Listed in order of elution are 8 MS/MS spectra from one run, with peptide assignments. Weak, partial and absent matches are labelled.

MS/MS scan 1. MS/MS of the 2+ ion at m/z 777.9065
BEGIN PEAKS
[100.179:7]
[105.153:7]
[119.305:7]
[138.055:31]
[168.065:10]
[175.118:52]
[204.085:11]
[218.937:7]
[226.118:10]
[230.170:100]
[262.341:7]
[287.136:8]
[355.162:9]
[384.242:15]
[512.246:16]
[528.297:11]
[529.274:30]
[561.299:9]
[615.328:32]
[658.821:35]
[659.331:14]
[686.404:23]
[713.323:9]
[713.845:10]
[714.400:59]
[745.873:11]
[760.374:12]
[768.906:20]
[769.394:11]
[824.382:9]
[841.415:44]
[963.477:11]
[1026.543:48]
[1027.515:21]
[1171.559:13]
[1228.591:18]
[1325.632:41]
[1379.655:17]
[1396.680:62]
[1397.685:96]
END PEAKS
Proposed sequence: [TMT6plex]-PGGSSVPSQPQER, confident
PTMs: a TMT 6/10/11-plex tag on the N-terminus | Formula: C62[13C]4H108N19[15N]O23 | Intensity explained: 57% | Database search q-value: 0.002
Fragment annotation: 175.118 is y1; 226.118 is internal-QP; 230.170 is cleaved tag; 287.136 is y2-NH3; 355.162 is internal-PQE; 384.242 is b2; 512.246 is y4-NH3; 528.297 is b4; 529.274 is y4; 615.328 is b5; 686.404 is a6; 714.400 is b6; 768.906 is precursor-H2O²⁺; 769.394 is precursor-NH3²⁺; 824.382 is y7-NH3; 841.415 is y7; 1026.543 is b9; 1027.515 is y9; 1171.559 is y11; 1228.591 is y12

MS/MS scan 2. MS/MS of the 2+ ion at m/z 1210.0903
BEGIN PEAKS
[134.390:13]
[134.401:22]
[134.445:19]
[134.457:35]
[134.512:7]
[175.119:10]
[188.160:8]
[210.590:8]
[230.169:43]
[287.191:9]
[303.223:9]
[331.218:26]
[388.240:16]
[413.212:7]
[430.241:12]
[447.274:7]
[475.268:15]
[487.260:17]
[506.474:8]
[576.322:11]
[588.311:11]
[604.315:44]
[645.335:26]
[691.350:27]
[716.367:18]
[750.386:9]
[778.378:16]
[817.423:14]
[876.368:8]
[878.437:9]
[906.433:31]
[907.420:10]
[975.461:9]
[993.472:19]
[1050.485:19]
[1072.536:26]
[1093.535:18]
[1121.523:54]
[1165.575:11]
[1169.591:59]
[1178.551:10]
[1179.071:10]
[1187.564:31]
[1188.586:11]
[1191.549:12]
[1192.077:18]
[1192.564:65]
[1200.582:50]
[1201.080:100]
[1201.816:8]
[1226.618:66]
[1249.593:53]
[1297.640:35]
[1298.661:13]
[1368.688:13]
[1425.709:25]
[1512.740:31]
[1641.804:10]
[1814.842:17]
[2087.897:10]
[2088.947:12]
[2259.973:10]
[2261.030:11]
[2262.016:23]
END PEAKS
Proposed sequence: [TMT6plex]-TGSESSQSGAAGPPGTTAGTGPTGR isolated at M+1, confident
PTMs: a TMT 6/10/11-plex tag on the N-terminus | Formula: C94[13C]4H161N30[15N]O40 | Intensity explained: 75% | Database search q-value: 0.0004 | From protein: Eukaryotic translation initiation factor 4B (EIF4B, A0A8V0ZQ22)
Fragment annotation: 175.119 is y1; 230.169 is cleaved tag; 303.223 is a1; 331.218 is b1; 388.240 is b2; 413.212 is y4-NH3; 430.241 is y4; 447.274 is a3; 475.268 is b3; 487.260 is y5; 576.322 is a4; 588.311 is y6; 604.315 is b4; 645.335 is y7; 691.350 is b5; 716.367 is y8; 750.386 is a6; 778.378 is b6; 817.423 is y9; 878.437 is a7; 906.433 is b7; 975.461 is b8-H2O; 993.472 is b8; 1050.485 is b9; 1072.536 is y12; 1093.535 is a10; 1121.523 is b10; 1169.591 is y13; 1192.564 is b11; 1200.582 is precursor-H2O²⁺; 1201.080 is precursor-NH3²⁺; 1226.618 is y14; 1249.593 is b12; 1297.640 is y15; 1368.688 is y16; 1425.709 is y17; 1512.740 is y18; 1814.842 is y21

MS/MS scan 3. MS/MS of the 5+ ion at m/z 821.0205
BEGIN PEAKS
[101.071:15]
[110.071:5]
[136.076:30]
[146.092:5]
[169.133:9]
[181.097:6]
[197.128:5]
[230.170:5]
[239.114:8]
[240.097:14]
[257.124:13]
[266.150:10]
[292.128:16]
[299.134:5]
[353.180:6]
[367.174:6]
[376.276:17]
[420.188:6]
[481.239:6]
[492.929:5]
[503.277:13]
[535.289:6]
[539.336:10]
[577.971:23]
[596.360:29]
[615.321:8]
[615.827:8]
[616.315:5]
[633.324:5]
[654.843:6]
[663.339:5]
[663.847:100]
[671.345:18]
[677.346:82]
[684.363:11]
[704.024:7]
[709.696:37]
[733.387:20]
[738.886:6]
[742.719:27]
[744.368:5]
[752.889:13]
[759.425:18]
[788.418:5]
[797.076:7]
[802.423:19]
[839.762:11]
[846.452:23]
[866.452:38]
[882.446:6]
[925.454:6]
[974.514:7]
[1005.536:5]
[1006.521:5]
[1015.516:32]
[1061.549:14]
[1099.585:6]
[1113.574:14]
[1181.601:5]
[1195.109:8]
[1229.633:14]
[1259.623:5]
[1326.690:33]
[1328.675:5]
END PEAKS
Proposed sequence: [TMT6plex]-RPEQHQPQHHVQPSNPVYQQQPPASQSYGYK[TMT6plex] isolated at M+2, confident
PTMs: a TMT 6/10/11-plex tag on the N-terminus and a TMT 6/10/11-plex tag on K31 | Formula: C176[13C]8H274N52[15N]2O53 | Intensity explained: 84% | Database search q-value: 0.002 | From protein: LIM and SH3 domain protein 1 (LASP1, A0A8V1AAK7)
Fragment annotation: 101.071 is imm. Q; 110.071 is imm. H; 136.076 is imm. Y; 169.133 is internal-PV-CO; 197.128 is internal-PV; 230.170 is cleaved tag; 257.124 is internal-QQ; 266.150 is internal-PPA; 292.128 is internal-YQ; 299.134 is internal-PSN; 353.180 is internal-PPAS; 376.276 is y1; 420.188 is internal-YQQ; 481.239 is internal-PPASQ; 503.277 is b6²⁺; 535.289 is b11³⁺; 539.336 is y2; 577.971 is b12³⁺; 596.360 is y3; 615.321 is y9²⁺; 615.827 is b8²⁺; 654.843 is y10-H2O²⁺; 663.847 is y10²⁺; 677.346 is b15³⁺; 684.363 is b9²⁺; 709.696 is b16³⁺; 742.719 is b17³⁺; 744.368 is b10-NH3²⁺; 752.889 is b10²⁺; 759.425 is y4; 797.076 is b18³⁺; 802.423 is b11²⁺; 839.762 is b19³⁺; 846.452 is y5; 866.452 is b12²⁺; 882.446 is b20³⁺; 974.514 is y6; 1005.536 is b6; 1015.516 is b15²⁺; 1061.549 is y7; 1113.574 is b17²⁺; 1195.109 is b18²⁺; 1229.633 is y9; 1326.690 is y10

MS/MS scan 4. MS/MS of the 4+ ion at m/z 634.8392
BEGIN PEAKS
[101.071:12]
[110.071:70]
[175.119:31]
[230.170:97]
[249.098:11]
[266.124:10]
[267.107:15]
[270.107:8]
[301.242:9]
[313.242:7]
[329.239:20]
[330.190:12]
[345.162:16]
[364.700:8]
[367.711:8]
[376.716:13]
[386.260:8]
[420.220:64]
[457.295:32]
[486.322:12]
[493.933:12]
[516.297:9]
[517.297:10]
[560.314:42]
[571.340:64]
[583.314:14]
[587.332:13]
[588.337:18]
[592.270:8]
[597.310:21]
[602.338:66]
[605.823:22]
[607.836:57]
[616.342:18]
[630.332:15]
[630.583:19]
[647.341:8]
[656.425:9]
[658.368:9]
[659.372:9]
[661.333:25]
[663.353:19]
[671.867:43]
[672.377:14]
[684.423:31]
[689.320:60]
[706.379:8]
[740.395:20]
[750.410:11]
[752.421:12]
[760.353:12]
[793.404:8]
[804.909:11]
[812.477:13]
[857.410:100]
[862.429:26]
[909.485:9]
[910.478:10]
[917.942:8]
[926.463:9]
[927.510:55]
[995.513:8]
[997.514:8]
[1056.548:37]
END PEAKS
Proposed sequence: [TMT6plex]-VQNLQDEHQK[TMT6plex]PAPGDSASR isolated at M+1, confident
PTMs: a TMT 6/10/11-plex tag on the N-terminus and a TMT 6/10/11-plex tag on K10 | Formula: C101[13C]8H177N31[15N]2O36 | Intensity explained: 79% | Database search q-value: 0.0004 | From protein: Phosphodiesterase 4D interacting protein (PDE4DIP, A0A8V0YSF3)
Fragment annotation: 101.071 is imm. Q; 110.071 is imm. H; 175.119 is y1; 230.170 is cleaved tag; 249.098 is internal-EH-H2O; 266.124 is internal-HQ; 267.107 is internal-EH; 270.107 is internal-PGD; 301.242 is a1; 329.239 is b1; 345.162 is y7²⁺; 420.220 is y4; 457.295 is b2; 486.322 is internal-QK[TMT6plex]; 493.933 is y12³⁺; 560.314 is b10³⁺; 571.340 is b3; 592.270 is y6; 597.310 is b8²⁺; 607.836 is y10²⁺; 616.342 is b12³⁺; 630.332 is precursor-NH3⁴⁺; 630.583 is precursor-NH3⁴⁺ isotope; 656.425 is a4; 661.333 is b9²⁺; 663.353 is y11-NH3²⁺; 671.867 is y11²⁺; 684.423 is b4; 689.320 is y7; 740.395 is y12²⁺; 752.421 is internal-EHQK[TMT6plex]; 760.353 is y8; 804.909 is y13²⁺; 812.477 is b5; 857.410 is y9; 862.429 is y14²⁺; 910.478 is b6-NH3; 917.942 is y15-NH3²⁺; 926.463 is y15²⁺; 927.510 is b6; 1056.548 is b7

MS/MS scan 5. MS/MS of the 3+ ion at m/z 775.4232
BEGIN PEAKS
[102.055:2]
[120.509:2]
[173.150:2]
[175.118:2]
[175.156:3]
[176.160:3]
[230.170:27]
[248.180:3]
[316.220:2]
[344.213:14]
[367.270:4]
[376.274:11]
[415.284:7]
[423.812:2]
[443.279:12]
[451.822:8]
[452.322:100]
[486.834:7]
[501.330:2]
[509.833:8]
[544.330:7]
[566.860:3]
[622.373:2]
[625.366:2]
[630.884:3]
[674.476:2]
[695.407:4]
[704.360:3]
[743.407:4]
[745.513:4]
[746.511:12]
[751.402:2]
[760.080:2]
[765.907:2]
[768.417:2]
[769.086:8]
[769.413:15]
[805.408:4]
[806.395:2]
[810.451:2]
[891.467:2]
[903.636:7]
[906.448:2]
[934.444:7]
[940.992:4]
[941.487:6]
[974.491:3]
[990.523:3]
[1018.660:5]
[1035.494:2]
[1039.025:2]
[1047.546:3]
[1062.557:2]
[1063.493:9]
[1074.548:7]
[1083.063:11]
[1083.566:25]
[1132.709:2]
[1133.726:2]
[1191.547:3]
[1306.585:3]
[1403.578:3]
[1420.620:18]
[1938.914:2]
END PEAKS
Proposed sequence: [TMT6plex]-NVTC[Carbamidomethyl]TEEQNN[Deamidated]GLK[TMT6plex]K[TMT6plex] isolated at M+1, probable
PTMs: a TMT 6/10/11-plex tag on the N-terminus, carbamidomethylation on C4, deamidation on N10, a TMT 6/10/11-plex tag on K13 and a TMT 6/10/11-plex tag on K14 | Formula: C89[13C]12H170N23[15N]3O33S | Intensity explained: 73% | From protein: RNA polymerase II subunit A C-terminal domain phosphatase (CTDP1, A0A8V0Y1D0)
Fragment annotation: 102.055 is imm. E; 230.170 is cleaved tag; 316.220 is a1; 344.213 is b1; 367.270 is y2²⁺; 376.274 is y1; 415.284 is a2; 423.812 is y3²⁺; 443.279 is b2; 452.322 is y4²⁺; 501.330 is y5-NH3²⁺; 509.833 is y5²⁺; 544.330 is b3; 566.860 is y6²⁺; 622.373 is y7-NH3²⁺; 630.884 is y7²⁺; 695.407 is y8²⁺; 704.360 is b4; 769.086 is precursor-H2O³⁺; 769.413 is precursor-NH3³⁺; 805.408 is b5; 810.451 is y10²⁺; 903.636 is y4; 906.448 is a6; 934.444 is b6; 940.992 is y12²⁺; 941.487 is y12²⁺ isotope; 974.491 is b13²⁺; 990.523 is y13²⁺; 1018.660 is y5; 1035.494 is a7; 1063.493 is b7; 1132.709 is y6; 1191.547 is b8; 1403.578 is b10-NH3; 1420.620 is b10

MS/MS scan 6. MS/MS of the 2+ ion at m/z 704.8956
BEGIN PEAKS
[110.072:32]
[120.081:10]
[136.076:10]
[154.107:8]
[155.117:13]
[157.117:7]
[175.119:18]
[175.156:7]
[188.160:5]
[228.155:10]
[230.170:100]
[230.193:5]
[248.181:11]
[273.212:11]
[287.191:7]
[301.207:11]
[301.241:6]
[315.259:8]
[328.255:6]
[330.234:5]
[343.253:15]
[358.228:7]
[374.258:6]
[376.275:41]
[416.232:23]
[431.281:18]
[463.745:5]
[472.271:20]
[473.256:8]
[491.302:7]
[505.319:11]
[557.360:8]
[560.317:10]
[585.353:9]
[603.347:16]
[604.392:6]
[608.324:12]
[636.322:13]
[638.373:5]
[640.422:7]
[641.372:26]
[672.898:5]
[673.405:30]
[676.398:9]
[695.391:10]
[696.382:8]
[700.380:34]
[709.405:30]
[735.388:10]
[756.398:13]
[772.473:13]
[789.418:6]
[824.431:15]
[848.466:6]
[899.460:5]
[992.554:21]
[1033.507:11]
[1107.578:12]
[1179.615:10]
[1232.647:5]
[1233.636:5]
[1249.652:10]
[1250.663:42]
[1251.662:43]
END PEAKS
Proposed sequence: [TMT6plex]-GANIN[Deamidated]AFDK[TMT6plex], confident
PTMs: a TMT 6/10/11-plex tag on the N-terminus, deamidation on N5 and a TMT 6/10/11-plex tag on K9 | Formula: C57[13C]8H103N13[15N]2O19 | Intensity explained: 35% | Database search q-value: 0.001
Fragment annotation: 120.081 is imm. F; 230.170 is cleaved tag; 287.191 is b1; 330.234 is a2; 358.228 is b2; 376.275 is y1; 472.271 is b3; 491.302 is y2; 557.360 is a4; 585.353 is b4; 638.373 is y3; 696.382 is precursor-NH3²⁺; 700.380 is b5; 709.405 is y4; 824.431 is y5; 1033.507 is b8

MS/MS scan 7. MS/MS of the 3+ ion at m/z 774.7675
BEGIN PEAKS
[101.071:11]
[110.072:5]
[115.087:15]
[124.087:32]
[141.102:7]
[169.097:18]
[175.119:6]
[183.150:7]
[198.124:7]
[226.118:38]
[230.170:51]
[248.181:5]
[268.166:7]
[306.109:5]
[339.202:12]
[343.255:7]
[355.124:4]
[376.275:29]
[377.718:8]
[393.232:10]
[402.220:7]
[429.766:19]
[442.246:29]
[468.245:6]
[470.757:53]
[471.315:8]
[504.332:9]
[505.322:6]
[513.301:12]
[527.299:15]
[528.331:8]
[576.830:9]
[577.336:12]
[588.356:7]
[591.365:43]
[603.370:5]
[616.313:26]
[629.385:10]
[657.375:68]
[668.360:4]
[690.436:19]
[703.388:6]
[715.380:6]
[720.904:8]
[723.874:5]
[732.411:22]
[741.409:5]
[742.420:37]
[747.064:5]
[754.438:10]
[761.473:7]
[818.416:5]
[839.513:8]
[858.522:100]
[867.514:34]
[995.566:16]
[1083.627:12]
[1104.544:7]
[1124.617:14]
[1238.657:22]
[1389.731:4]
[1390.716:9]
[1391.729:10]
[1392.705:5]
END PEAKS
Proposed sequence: [TMT6plex]-IQGEPIQENPQPAVSQK[TMT6plex] isolated at M+1, confident
PTMs: a TMT 6/10/11-plex tag on the N-terminus and a TMT 6/10/11-plex tag on K17 | Formula: C96[13C]8H171N25[15N]2O32 | Intensity explained: 59% | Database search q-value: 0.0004 | From protein: Putative Polycomb group protein ASXL2 (ASXL2, Q5ZM88)
Fragment annotation: 101.071 is imm. Q; 141.102 is internal-PA-CO; 169.097 is internal-PA; 198.124 is internal-PQ-CO; 226.118 is internal-PQ; 230.170 is cleaved tag; 268.166 is internal-PAV; 339.202 is internal-PIQ; 343.255 is b1; 376.275 is y1; 429.766 is y6²⁺; 468.245 is internal-EPIQ; 471.315 is b2; 504.332 is y2; 528.331 is b3; 591.365 is y3; 629.385 is a4; 657.375 is b4; 690.436 is y4; 754.438 is b5; 761.473 is y5; 839.513 is a6; 858.522 is y6; 867.514 is b6; 995.566 is b7; 1083.627 is y8; 1124.617 is b8; 1238.657 is b9

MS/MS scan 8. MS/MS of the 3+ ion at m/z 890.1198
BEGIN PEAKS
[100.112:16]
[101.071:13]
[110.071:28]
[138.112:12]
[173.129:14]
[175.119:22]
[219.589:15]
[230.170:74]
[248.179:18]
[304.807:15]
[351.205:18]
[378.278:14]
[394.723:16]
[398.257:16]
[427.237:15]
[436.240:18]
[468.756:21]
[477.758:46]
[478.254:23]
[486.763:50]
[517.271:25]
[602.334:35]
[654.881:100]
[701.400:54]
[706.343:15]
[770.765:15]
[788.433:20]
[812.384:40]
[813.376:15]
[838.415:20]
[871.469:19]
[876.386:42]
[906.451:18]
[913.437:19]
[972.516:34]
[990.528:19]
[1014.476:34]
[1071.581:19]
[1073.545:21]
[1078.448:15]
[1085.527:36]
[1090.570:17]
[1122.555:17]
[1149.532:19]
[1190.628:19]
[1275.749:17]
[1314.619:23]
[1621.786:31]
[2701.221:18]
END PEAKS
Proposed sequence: [TMT6plex]-TAEAVSTTVTVTQATTPM[Oxidation]DENVR isolated at M+1, likely; [TMT6plex]-TAEAVSTTVTVTQATTP[Oxidation]MDENVR isolated at M+1, unlikely
The doubt is over which residue is modified.
From protein: Laminin subunit alpha-4 (LAMA4, A0A8V0YSK9)
Fragment annotation, taking the likeliest candidate: 101.071 is imm. Q; 175.119 is y1; 230.170 is cleaved tag; 517.271 is y4; 602.334 is b4; 701.400 is b5; 788.433 is b6; 812.384 is y7-CH4SO; 871.469 is b7-H2O; 876.386 is y7; 913.437 is y8-CH4SO; 972.516 is b8-H2O; 990.528 is b8; 1014.476 is y9-CH4SO; 1071.581 is b9-H2O; 1314.619 is y12-CH4SO

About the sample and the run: Sample species: Gallus gallus. Sample conditions: strain: specific-pathogen-free chicken; material: bursa of Fabricius; fraction: 8. Proteins were subjected to digestion with trypsin. MS/MS on Q Exactive Plus, fragmentation by HCD.